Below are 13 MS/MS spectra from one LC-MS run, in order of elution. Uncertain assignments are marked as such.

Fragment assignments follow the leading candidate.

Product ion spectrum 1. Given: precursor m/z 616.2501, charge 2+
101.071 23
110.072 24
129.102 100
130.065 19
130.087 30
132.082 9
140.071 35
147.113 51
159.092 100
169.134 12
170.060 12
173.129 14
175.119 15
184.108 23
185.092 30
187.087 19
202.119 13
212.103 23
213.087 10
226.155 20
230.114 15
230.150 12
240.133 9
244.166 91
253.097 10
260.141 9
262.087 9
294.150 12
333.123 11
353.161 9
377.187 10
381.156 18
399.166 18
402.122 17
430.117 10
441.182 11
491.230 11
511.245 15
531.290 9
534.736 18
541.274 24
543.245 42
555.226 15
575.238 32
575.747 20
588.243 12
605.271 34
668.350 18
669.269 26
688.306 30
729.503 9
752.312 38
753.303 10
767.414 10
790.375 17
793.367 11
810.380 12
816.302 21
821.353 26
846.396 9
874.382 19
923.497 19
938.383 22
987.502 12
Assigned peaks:
ion	m/z
y(1)	147.113
y(3)	441.182
y(4)	555.226
y(5)	669.269
y(6)	816.302
b(2)	230.114
y(1)-H2O	129.102
y(1)-NH3	130.087
y(2)-H2O	260.141
y(7)-CH4SO	938.383
b(2)-H2O	212.103
b(2)-NH3	213.087
b(3)-NH3	399.166
a(1)	101.071
a(2)	202.119
W immonium	159.092
Top hit: QTWM[Oxidation]NNM[Dioxidation]MK (70%) / QTWM[Oxidation]NNMM[Dioxidation]K (20%)
The site of the modification is ambiguous.

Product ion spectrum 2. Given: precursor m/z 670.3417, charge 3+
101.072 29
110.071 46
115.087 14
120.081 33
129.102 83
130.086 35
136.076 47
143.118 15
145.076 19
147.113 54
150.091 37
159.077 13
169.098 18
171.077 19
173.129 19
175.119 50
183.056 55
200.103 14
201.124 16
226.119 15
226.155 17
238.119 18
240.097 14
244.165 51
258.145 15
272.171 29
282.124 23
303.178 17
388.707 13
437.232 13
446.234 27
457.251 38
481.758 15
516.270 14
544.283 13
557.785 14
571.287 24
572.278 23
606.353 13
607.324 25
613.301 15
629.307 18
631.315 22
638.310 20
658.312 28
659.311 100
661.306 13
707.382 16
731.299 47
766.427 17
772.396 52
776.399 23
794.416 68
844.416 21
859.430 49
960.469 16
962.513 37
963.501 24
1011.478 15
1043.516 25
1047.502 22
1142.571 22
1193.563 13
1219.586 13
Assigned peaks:
ion	m/z
y(1)	175.119
y(2)	303.178
y(4)	457.251
y(5)	572.278
y(6)	659.311
y(7)	772.396
y(8)	859.430
y(9)	960.469
y(10)	1047.502
b(7)	707.382
b(8)	794.416
b(9)^2+	446.234
b(10)	962.513
b(10)^2+	481.758
b(8)-H2O	776.399
b(8)-H2O^2+	388.707
b(9)-H2O^2+	437.232
b(11)-H2O^2+	516.270
Q immonium	101.072
Top hit: RPPGPTTSPASTSLSS[Formyl]PGQR (45%) / RPPGPTTSPASTSLS[Formyl]SPGQR (40%)
The site of the modification is ambiguous.

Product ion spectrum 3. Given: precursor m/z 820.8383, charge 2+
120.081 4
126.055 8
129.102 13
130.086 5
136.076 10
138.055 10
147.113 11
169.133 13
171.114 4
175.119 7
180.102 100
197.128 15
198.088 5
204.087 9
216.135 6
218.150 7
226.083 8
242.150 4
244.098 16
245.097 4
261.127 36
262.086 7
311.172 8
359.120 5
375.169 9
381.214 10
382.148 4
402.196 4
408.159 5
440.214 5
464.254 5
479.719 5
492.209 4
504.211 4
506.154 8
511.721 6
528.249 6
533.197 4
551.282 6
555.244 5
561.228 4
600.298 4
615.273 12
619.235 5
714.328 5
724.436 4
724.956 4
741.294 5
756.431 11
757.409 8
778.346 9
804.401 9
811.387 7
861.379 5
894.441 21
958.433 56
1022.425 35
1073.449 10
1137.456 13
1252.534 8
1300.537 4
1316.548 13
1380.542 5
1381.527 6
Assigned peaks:
ion	m/z
y(1)	147.113
y(2)	218.150
y(3)	381.214
y(8)	1022.425
y(8)^2+	511.721
y(9)	1137.456
y(11)	1380.542
b(2)	261.127
b(3)	375.169
b(4)	504.211
b(5)	619.235
y(1)-H2O	129.102
y(1)-NH3	130.086
b(2)-CH4SO	197.128
b(3)-CH4SO	311.172
b(4)-CH4SO	440.214
b(5)-CH4SO	555.244
NED internal	359.120
M[Oxidation]NED internal	506.154
Y immonium	136.076
Top hit: LM[Oxidation]NEDPM[Dioxidation]YSMYAK (55%) / LM[Oxidation]NEDPMYSM[Dioxidation]YAK (35%)
The site of the modification is ambiguous.

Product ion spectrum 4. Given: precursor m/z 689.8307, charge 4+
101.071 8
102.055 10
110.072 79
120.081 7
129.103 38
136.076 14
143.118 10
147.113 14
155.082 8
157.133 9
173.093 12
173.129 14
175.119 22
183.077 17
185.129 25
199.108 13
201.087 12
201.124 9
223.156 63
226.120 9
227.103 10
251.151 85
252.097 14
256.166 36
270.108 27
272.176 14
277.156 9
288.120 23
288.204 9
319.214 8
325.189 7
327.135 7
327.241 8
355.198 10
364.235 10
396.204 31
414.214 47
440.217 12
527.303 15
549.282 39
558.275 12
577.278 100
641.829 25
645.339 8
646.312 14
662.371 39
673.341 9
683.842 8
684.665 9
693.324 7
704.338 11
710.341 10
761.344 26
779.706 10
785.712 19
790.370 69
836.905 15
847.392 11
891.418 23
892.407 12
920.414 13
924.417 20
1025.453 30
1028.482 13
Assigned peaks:
ion	m/z
y(1)	175.119
y(6)	693.324
y(7)	790.370
y(8)	891.418
y(9)	1028.482
y(12)^2+	683.842
y(20)^3+	710.341
y(22)^3+	785.712
b(2)	201.087
b(3)	288.120
y(3)-H2O	414.214
b(2)-H2O	183.077
b(3)-H2O	270.108
a(1)	102.055
a(2)	173.093
Q immonium	101.071
H immonium	110.072
Top hit: EASLPEGPGQQGHTPQLHTPSSSQER isolated at M+1 (50%) / EASLPEGPGQ[Deamidated]QGHTPQLHTPSSSQER (20%) / EASLPEGPGQQ[Deamidated]GHTPQLHTPSSSQER (15%)

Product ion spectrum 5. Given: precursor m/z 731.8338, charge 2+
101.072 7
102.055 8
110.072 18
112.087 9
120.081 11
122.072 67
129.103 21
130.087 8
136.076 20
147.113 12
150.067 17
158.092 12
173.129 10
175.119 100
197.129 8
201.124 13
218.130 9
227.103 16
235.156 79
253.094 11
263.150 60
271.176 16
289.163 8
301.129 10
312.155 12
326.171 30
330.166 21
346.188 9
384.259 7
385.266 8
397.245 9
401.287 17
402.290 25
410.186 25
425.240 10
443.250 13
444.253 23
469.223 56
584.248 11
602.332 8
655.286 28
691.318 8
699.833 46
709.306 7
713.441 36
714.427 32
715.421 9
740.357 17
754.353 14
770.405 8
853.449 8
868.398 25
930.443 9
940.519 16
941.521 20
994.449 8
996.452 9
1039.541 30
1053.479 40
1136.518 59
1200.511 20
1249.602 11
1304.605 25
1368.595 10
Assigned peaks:
ion	m/z
y(1)	175.119
y(3)	469.223
y(4)	584.248
y(5)	655.286
y(6)	754.353
y(7)	868.398
y(8)	996.452
y(9)	1053.479
b(3)	410.186
b(6)	709.306
b(9)	994.449
y(1)-NH3	158.092
Q immonium	101.072
H immonium	110.072
R-NH3 immonium	112.087
Y immonium	136.076
Top hit: [Formyl]-HIMGQNVADYMR (75%)

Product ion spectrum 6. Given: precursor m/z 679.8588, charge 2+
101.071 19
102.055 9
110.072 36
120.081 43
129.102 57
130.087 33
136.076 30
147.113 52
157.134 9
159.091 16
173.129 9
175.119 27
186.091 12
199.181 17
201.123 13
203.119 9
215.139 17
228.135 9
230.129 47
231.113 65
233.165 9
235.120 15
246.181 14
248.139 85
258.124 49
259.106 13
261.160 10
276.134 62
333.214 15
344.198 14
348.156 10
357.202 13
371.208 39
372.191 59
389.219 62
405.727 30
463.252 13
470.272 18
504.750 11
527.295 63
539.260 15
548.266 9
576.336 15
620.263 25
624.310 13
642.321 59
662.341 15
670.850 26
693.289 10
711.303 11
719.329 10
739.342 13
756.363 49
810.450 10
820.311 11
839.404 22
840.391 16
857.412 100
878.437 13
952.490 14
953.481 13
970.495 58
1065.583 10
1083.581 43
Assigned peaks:
ion	m/z
y(1)	147.113
y(2)	246.181
y(3)	333.214
y(4)	470.272
y(5)	527.295
y(6)	642.321
y(7)	756.363
y(8)	857.412
y(9)	970.495
y(10)	1083.581
b(2)	276.134
b(3)	389.219
y(1)-H2O	129.102
y(1)-NH3	130.087
y(6)-H2O	624.310
y(7)-NH3	739.342
y(8)-H2O	839.404
y(8)-NH3	840.391
y(9)-H2O	952.490
b(2)-H2O	258.124
b(2)-NH3	259.106
b(3)-H2O	371.208
b(3)-NH3	372.191
b(9)-H2O^2+	504.750
b(10)-H2O^2+	548.266
a(1)	101.071
a(2)	248.139
prec-H2O^2+	670.850
LT internal	215.139
FL-CO internal	233.165
FL internal	261.160
H immonium	110.072
F immonium	120.081
Top hit: QFLLTNN[Deamidated]GHSVK (99%)

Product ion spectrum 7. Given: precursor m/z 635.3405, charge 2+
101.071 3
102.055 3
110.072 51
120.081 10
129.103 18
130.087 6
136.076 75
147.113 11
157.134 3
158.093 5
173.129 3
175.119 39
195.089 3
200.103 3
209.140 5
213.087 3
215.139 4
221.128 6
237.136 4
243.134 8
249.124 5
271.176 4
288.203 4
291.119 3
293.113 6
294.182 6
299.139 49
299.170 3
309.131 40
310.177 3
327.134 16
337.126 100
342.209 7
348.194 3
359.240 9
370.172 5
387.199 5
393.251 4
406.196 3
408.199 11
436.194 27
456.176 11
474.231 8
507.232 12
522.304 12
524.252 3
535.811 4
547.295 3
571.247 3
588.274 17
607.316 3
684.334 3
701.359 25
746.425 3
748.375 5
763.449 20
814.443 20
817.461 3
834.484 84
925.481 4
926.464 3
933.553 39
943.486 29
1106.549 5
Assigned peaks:
ion	m/z
y(1)	175.119
y(2)	288.203
y(3)	359.240
y(4)	522.304
y(6)	763.449
y(7)	834.484
y(8)	933.553
y(9)^2+	535.811
b(4)	337.126
b(5)	436.194
b(6)	507.232
b(8)	748.375
y(1)-NH3	158.093
y(2)-NH3	271.176
y(6)-NH3	746.425
y(7)-NH3	817.461
a(4)	309.131
a(5)	408.199
GH internal	195.089
AQ internal	200.103
HV-CO internal	209.140
HV internal	237.136
VAQ internal	299.170
IYA internal	348.194
Q immonium	101.071
H immonium	110.072
Y immonium	136.076
Top hit: [Formyl]-GGGHVAQIYAIR (90%)

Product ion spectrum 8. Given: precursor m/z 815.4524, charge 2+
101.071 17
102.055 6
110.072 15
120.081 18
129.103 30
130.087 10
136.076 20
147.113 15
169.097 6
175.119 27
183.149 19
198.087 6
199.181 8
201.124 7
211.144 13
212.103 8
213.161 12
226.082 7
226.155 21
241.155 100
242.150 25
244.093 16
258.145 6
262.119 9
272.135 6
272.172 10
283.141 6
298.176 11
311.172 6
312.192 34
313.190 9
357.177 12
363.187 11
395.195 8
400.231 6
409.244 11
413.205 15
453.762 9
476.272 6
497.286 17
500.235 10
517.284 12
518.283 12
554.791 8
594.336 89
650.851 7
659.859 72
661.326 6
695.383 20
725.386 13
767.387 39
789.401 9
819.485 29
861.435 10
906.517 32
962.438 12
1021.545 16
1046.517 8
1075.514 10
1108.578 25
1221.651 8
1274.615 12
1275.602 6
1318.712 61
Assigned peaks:
ion	m/z
y(1)	175.119
y(3)	400.231
y(4)	497.286
y(5)	594.336
y(7)	819.485
y(8)	906.517
y(8)^2+	453.762
y(9)	1021.545
y(10)	1108.578
y(10)^2+	554.791
y(11)	1221.651
y(12)	1318.712
y(12)^2+	659.859
y(13)^2+	695.383
b(2)	241.155
b(3)	312.192
b(4)	409.244
y(12)-H2O^2+	650.851
a(2)	213.161
AP internal	169.097
PI-CO internal	183.149
IS internal	201.124
PI internal	211.144
PK internal	226.155
PIS internal	298.176
SPK internal	313.190
PISD internal	413.205
PISDS internal	500.235
Q immonium	101.071
Top hit: [Formyl]-IVAPISDSPKPPPQR (85%)

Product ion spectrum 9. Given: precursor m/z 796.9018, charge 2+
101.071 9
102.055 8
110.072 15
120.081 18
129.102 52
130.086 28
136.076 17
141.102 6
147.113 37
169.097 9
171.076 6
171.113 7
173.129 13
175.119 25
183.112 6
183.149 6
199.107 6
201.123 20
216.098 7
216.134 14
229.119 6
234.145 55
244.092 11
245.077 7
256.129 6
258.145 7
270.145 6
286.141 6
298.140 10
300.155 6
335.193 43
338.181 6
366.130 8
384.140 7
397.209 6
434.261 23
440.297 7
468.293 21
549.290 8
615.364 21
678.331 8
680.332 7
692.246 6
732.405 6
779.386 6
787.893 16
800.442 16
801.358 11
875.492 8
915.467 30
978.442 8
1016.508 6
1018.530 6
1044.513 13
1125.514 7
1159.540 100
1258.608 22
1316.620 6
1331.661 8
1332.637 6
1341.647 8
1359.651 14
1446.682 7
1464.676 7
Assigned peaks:
ion	m/z
y(1)	147.113
y(2)	234.145
y(3)	335.193
y(4)	434.261
y(5)	549.290
y(6)	678.331
y(9)	978.442
y(10)	1125.514
b(4)	468.293
b(5)	615.364
b(7)	800.442
b(8)	915.467
b(9)	1044.513
b(10)	1159.540
b(11)	1258.608
b(12)	1359.651
b(12)^2+	680.332
b(13)	1446.682
y(1)-H2O	129.102
y(1)-NH3	130.086
y(2)-H2O	216.134
b(3)-NH3	338.181
b(12)-H2O	1341.647
a(4)	440.297
a(12)	1331.661
prec-H2O^2+	787.893
IG internal	171.113
VT-CO internal	173.129
VT-H2O internal	183.112
VT internal	201.123
QD-CO internal	216.098
QD internal	244.092
DE internal	245.077
Q immonium	101.071
E immonium	102.055
F immonium	120.081
Top hit: [Formyl]-RIGIFGQDEDVTSK (75%)

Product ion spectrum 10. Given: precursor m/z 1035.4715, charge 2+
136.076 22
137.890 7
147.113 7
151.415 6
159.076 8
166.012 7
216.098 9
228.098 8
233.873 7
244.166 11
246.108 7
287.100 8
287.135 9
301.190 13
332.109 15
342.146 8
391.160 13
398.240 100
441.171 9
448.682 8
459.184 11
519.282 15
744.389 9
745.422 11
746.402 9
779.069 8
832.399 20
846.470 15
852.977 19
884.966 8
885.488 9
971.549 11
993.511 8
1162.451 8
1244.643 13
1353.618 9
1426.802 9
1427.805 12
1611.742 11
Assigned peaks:
ion	m/z
y(1)	147.113
y(2)	244.166
y(3)	301.190
y(4)	398.240
y(7)	745.422
y(8)	846.470
y(9)	993.511
y(15)	1611.742
b(6)	459.184
b(6)-H2O	441.171
a(3)	246.108
TG internal	159.076
TGG internal	216.098
TGGA internal	287.135
SED internal	332.109
Top hit: GDTGGASSEDSLM[Oxidation]TSFLPGPK (90%)

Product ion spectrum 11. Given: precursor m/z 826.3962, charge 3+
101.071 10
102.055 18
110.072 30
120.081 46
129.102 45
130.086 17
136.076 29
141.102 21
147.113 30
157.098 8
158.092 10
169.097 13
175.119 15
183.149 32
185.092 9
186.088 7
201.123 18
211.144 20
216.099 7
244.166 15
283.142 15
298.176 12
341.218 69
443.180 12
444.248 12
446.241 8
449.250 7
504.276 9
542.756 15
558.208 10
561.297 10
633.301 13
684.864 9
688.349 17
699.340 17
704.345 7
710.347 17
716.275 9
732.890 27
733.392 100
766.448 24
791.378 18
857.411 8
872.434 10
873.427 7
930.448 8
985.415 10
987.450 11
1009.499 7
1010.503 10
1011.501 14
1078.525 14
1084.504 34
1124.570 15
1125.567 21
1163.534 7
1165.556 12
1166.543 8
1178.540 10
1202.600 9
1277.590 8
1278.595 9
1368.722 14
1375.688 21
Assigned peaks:
ion	m/z
y(1)	147.113
y(3)	446.241
y(8)	1078.525
y(9)	1165.556
y(11)	1375.688
y(11)^2+	688.349
b(2)	169.097
b(7)	716.275
y(1)-H2O	129.102
y(1)-NH3	130.086
b(10)-H2O	985.415
a(2)	141.102
E immonium	102.055
Y immonium	136.076
Top hit: APSEEDSLSSVPISPYKDEPW[Oxidation]K (40%)

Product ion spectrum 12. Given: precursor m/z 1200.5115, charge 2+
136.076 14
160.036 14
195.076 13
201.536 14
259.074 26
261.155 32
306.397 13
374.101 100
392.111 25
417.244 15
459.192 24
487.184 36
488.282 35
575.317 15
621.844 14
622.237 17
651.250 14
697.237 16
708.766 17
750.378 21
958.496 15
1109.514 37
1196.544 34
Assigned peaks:
ion	m/z
y(2)	261.155
y(4)	417.244
y(5)	488.282
y(7)	750.378
y(10)	1109.514
y(11)	1196.544
b(3)	392.111
b(2)-H2O	259.074
b(3)-H2O	374.101
b(4)-H2O	487.184
Y immonium	136.076
Top hit: EM[Oxidation]DLYEDYQSPFDFDAGVNK isolated at M+1 (90%)

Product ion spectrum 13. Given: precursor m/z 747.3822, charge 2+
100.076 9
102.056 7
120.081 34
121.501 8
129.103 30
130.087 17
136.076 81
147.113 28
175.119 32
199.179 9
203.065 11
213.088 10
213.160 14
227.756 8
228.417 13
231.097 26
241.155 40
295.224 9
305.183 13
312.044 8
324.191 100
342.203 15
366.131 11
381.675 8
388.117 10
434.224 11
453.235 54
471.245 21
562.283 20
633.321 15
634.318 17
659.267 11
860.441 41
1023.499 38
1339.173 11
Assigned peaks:
ion	m/z
y(1)	147.113
y(3)	305.183
y(4)	434.224
y(5)	562.283
y(6)	633.321
y(8)	860.441
b(2)	241.155
b(3)	342.203
b(4)	471.245
y(1)-H2O	129.103
y(1)-NH3	130.087
b(3)-H2O	324.191
b(4)-H2O	453.235
a(1)	100.076
a(2)	213.160
TE-H2O internal	213.088
TE internal	231.097
E immonium	102.056
Y immonium	136.076
Top hit: [Formyl]-VITEYLNAQESAK (90%)

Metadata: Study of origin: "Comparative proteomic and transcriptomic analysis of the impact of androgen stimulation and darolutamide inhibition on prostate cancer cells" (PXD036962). Sample organism: Homo sapiens. Sample conditions: strain: VCaP; material: prostate cancer cell line. enzyme=trypsin. Acquisition: HCD on Q Exactive Plus.